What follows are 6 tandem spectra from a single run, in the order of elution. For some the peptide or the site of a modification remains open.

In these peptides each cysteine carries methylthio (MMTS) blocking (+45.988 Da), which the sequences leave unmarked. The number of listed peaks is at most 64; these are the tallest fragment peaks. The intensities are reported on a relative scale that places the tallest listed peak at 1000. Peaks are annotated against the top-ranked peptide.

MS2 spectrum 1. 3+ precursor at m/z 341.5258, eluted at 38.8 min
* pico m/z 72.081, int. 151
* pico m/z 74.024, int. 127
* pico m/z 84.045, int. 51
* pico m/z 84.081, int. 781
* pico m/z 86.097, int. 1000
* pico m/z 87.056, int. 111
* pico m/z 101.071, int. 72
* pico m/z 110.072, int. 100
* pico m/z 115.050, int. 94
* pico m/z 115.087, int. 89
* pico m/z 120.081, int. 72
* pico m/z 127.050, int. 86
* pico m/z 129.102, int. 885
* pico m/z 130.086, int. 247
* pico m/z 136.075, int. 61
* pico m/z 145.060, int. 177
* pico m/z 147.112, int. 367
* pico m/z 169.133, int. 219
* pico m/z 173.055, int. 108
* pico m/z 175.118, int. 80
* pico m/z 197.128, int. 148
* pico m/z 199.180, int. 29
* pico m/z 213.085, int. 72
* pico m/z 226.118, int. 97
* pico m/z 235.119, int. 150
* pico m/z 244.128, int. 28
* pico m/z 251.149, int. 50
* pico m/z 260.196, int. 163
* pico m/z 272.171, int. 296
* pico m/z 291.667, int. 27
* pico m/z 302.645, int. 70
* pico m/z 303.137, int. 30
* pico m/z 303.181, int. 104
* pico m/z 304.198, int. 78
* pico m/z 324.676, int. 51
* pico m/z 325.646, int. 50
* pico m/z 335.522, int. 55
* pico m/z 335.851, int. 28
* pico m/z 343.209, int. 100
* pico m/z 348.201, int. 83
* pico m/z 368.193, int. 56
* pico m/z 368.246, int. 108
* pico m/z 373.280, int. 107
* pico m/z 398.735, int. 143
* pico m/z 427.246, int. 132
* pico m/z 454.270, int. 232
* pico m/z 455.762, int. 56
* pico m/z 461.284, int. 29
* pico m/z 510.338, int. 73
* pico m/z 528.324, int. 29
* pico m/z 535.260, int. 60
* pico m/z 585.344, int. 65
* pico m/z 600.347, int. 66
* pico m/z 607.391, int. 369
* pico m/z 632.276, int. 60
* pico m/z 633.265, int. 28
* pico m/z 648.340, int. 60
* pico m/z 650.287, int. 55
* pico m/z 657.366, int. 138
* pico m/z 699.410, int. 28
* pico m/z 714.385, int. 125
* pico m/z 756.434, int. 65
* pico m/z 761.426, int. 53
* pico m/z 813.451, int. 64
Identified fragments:
147.112,y1 +K
260.196,y2 +L
373.280,y3 +L
510.338,y4 +H
607.391,y5 +P
304.198,y5++
368.246,y6++ +K
454.270,y8++ +GD
303.181,y8+++
173.055,b2 +N(+0.98)G
650.287,b6
325.646,b6++
129.102,y1-H2O
130.086,y1-NH3
632.276,b6-H2O
633.265,b6-NH3
145.060,a2
335.522,parent-H2O+++
335.851,parent-NH3+++
348.201,int. PHL
461.284,int. PHLL
84.081,imm. K-NH3
86.097,imm. L/I
110.072,imm. H
Best match: N(+0.98)GDKPHLLK
Confidence in the match: near certain, 99%
Backbone bonds with an ion: 8 of 8; Order taken from the database: none

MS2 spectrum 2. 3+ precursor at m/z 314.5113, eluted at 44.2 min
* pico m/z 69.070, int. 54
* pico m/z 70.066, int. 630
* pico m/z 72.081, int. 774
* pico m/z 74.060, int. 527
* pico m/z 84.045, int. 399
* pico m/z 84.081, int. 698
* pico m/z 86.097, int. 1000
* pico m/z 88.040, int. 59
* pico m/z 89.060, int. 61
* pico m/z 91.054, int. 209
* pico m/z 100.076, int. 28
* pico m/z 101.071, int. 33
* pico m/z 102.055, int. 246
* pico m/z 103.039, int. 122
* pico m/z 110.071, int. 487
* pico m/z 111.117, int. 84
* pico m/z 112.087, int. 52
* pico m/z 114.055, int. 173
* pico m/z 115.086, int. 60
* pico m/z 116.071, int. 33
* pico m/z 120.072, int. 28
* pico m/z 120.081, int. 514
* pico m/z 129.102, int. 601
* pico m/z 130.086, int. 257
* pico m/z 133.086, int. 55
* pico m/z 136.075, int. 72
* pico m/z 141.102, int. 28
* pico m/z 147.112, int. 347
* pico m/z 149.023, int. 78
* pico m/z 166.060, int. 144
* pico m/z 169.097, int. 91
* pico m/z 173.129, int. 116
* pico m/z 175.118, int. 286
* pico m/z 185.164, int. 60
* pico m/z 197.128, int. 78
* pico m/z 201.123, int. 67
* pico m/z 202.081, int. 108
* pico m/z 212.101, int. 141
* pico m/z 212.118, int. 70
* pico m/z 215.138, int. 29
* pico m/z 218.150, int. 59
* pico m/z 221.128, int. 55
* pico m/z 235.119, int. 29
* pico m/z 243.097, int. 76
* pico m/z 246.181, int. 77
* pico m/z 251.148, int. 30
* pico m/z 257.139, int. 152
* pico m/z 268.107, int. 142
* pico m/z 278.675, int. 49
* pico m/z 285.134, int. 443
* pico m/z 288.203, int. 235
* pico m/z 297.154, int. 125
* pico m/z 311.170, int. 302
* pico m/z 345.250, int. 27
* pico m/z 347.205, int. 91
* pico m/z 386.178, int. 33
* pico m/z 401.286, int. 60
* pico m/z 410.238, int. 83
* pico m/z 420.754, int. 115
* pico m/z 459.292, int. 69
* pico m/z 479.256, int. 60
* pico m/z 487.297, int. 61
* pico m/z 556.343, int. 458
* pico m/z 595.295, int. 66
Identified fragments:
147.112,y1 +K
74.060,y1++
246.181,y2 +V
345.250,y3 +V
173.129,y3++
459.292,y4 +N
556.343,y5 +P
278.675,y5++
347.205,y6++ +H
386.178,b3 +TFH
129.102,y1-H2O
130.086,y1-NH3
221.128,a2
311.170,int. PNV
410.238,int. PNVV
70.066,imm. P
72.081,imm. V
84.081,imm. K-NH3
110.071,imm. H
120.081,imm. F
Best match: TFHPNVVK
Confidence in the match: near certain, 99%
Backbone bonds with an ion: 6 of 7; Cleavage: one end was not made by the enzyme; Order taken from the database: T1-F2

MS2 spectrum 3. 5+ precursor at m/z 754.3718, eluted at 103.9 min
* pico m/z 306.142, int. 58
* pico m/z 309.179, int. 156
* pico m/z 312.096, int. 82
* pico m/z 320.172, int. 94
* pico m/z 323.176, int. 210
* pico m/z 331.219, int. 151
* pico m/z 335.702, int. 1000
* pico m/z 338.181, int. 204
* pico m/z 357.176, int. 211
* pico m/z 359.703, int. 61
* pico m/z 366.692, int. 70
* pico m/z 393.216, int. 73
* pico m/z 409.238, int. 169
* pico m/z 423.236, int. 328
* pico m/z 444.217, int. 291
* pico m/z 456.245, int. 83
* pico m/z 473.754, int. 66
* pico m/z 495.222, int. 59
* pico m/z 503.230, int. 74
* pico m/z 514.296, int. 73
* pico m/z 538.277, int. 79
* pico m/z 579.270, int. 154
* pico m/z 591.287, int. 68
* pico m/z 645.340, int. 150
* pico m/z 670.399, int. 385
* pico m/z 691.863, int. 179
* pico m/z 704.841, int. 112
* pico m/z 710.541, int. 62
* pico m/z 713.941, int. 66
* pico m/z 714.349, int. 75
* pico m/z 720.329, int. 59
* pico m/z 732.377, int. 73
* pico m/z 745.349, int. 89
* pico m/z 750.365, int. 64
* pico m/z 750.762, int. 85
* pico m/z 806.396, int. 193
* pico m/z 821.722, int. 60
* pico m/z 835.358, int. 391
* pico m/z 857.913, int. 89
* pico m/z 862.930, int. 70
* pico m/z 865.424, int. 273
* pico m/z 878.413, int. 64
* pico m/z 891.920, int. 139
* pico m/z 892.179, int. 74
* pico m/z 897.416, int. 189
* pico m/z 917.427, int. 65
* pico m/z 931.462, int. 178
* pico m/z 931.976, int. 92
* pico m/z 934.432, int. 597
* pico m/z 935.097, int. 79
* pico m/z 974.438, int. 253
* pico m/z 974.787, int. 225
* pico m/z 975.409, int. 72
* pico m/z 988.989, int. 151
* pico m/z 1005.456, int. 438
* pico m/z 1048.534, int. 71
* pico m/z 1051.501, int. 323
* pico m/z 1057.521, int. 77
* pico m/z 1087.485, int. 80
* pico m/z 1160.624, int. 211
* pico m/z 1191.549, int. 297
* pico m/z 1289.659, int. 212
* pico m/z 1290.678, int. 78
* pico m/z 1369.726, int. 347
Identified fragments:
331.219,y2 +RR
670.399,y5 +PLE
335.702,y5++
393.216,y6++ +D
691.863,y11++
806.396,y13++ +ND
862.930,y14++ +L
931.462,y15++ +H
878.413,y22+++
897.416,y23+++ +G
338.181,b3 +SLH
732.377,b6 +KEH
366.692,b6++
423.236,b7++ +L
473.754,b8++ +T
538.277,b9++ +E
320.172,b3-H2O
750.365,parent-NH3^5
Best match: SLHKEHLTEGGNMAFHNHLNDFAHIEDPLERR isolated at M+3
Confidence in the match: likely, 80%
Also possible: SLHKEHLTEGGNMAFHN(+0.98)HLNDFAHIEDPLERR isolated at M+2, long shot, 10%
Either deamidation, or the instrument picked a heavier isotope.

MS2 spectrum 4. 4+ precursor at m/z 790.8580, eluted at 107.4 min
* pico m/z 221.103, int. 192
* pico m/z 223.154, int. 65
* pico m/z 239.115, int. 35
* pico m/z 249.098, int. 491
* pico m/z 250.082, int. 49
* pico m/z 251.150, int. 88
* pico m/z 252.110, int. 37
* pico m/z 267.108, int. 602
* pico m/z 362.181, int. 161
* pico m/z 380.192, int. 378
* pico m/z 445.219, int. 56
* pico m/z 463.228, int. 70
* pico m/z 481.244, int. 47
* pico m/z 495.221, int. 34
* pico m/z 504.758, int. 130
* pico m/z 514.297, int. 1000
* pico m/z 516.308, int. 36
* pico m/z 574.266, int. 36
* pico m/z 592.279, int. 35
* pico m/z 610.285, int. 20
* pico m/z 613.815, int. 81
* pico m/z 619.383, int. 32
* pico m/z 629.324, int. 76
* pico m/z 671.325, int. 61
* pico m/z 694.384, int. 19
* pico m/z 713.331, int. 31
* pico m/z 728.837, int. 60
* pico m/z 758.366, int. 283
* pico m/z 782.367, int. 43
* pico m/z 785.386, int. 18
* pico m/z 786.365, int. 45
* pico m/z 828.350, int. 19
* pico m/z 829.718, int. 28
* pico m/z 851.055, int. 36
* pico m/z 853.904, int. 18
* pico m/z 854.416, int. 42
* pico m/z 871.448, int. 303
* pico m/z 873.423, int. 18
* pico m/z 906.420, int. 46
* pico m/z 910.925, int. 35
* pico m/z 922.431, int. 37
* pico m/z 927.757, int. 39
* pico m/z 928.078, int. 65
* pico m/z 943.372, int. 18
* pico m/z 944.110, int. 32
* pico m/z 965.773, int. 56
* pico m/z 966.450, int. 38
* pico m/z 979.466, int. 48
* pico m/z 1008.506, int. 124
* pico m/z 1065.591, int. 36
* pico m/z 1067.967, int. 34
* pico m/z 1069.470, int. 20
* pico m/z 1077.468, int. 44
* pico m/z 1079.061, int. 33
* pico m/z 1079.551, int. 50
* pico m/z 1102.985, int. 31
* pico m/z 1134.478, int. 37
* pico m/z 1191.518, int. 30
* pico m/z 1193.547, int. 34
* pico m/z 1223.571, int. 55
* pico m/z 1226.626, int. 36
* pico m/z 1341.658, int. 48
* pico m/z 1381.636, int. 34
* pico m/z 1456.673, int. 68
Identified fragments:
514.297,y4
629.324,y5 +D
758.366,y6 +E
871.448,y7 +I
1008.506,y8 +H
504.758,y8++
1079.551,y9 +A
1226.626,y10 +F
613.815,y10++
1341.658,y11 +D
671.325,y11++
1456.673,y12 +N(+0.98)
728.837,y12++
785.386,y13++ +L
853.904,y14++ +H
910.925,y15++ +N
979.466,y16++ +H
851.055,y22+++
927.757,y24+++ +TE
267.108,b2 +EH
380.192,b3 +L
481.244,b4 +T
610.285,b5 +E
854.416,y7-NH3
249.098,b2-H2O
362.181,b3-H2O
463.228,b4-H2O
592.279,b5-H2O
1067.967,b19-H2O++
239.115,a2
786.365,parent-H2O++++
223.154,int. HL-CO
251.150,int. HL
252.110,int. HN
495.221,int. HIED
Best match: EHLTEGGNM(+15.99)AFHNHLN(+0.98)DFAHIEDPLER
Confidence in the match: near certain, 99%
Backbone bonds with an ion: 17 of 26; Order taken from the database: E1-H2, G6-F11, P24-R27

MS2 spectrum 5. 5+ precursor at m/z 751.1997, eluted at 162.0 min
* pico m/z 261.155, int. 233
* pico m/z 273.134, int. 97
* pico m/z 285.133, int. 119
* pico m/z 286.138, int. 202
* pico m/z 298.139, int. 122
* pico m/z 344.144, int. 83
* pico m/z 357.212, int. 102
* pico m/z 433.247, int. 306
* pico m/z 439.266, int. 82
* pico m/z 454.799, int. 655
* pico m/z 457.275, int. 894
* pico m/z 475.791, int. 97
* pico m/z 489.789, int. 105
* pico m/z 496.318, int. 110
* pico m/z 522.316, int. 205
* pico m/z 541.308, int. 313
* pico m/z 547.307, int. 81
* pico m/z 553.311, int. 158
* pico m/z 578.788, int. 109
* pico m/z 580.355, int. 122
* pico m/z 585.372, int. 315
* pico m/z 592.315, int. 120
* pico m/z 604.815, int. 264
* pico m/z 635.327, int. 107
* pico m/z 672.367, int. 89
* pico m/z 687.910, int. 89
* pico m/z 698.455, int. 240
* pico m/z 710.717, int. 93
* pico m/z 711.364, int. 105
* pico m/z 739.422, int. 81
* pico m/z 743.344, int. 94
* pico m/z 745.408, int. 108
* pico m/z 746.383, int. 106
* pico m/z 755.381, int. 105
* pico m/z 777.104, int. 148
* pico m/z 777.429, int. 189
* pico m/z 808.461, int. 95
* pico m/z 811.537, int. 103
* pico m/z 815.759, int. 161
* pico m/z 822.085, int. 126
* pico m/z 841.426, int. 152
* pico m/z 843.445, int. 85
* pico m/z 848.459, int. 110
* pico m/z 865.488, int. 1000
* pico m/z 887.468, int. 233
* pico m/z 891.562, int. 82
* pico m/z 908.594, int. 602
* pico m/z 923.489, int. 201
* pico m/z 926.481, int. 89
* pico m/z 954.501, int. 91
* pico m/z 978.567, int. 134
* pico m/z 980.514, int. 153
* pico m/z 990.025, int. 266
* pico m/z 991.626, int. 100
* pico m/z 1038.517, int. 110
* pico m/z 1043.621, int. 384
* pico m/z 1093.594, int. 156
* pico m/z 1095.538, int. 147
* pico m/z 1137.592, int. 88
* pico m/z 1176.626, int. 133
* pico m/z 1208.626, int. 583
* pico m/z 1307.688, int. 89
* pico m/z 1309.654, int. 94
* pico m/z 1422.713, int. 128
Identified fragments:
261.155,y2 +NK
457.275,y4 +PV
585.372,y5 +K
698.455,y6 +L
811.537,y7 +L
908.594,y8 +P
454.799,y8++
1176.626,y10 +ST(+79.97)
745.408,y13++ +AEL
887.468,y15++ +FH
710.717,y18+++ +IKD
777.429,y20+++ +SI
815.759,y21+++ +D
286.138,b3 +LGD
541.308,b5 +VR
865.488,b8 +PLN
433.247,b8++
978.567,b9 +I
489.789,b9++
1093.594,b10 +D
547.307,b10++
1208.626,b11 +D
604.815,b11++
1307.688,b12 +V
1422.713,b13 +D
755.381,b14++ +S
990.025,b18++
439.266,y4-H2O
891.562,y8-NH3
991.626,y9-H3PO4
496.318,y9-H3PO4++
848.459,b8-NH3
746.383,b14-H2O++
285.133,int. FH
344.144,int. IDD
357.212,int. IKD
Best match: LGDVRPLNIDDVDSIIKDFHAELST(+79.97)PLLKPVNK
Confidence in the match: very likely, 85%
Also possible: LGDVRPLNIDDVDSIIKDFHAELS(+79.97)TPLLKPVNK, long shot, 10%
The peaks do not settle the modification site.
Backbone bonds with an ion: 19 of 32; Order taken from the database: L1-D3, V4-R5, P6-N8, I16-D18, F19-H20, A21-L23, S24-T25, P30-V31, N32-K33

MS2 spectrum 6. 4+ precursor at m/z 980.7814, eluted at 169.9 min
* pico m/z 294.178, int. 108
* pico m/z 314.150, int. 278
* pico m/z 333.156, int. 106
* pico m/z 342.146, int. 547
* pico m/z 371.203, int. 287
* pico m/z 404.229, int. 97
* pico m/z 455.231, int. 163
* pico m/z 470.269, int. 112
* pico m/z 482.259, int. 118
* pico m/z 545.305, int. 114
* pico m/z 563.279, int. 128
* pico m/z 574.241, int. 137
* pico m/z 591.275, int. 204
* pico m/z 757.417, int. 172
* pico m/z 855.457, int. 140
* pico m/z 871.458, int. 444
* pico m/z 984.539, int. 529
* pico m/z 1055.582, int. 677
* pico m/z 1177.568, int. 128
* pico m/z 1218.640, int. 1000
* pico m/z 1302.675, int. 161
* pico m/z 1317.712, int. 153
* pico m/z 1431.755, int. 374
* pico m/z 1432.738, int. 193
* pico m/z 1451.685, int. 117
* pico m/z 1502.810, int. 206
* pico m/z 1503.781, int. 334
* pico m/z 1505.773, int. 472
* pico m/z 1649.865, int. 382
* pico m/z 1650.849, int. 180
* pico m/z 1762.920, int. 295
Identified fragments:
371.203,y3 +HSK
470.269,y4 +V
757.417,y7 +SSL
871.458,y8 +N
984.539,y9 +L
1055.582,y10 +A
1218.640,y11 +Y
1317.712,y12 +V
1431.755,y13 +N
1502.810,y14 +A
1649.865,y15 +F
1762.920,y16 +L
591.275,b5
1302.675,b11
574.241,b5-NH3
563.279,a5
333.156,int. FAN
Best match: AIENYLVELKEPLTTTDLILFANVYALNSSLVHSK isolated at M+1
Confidence in the match: likely, 65%
Also possible: AIENYLVELKEPLTTTDLILFAN(+0.98)VYALNSSLVHSK, long shot, 25%
Either deamidation, or the instrument picked a heavier isotope.

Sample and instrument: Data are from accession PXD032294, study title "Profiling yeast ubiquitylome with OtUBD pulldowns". Taxonomy: Saccharomyces cerevisiae. The sample: material: whole cell lysate, affinity pulldown eluate; medium: YPD; time: mid-exponential phase. Protease used: trypsin. Recorded on Q Exactive.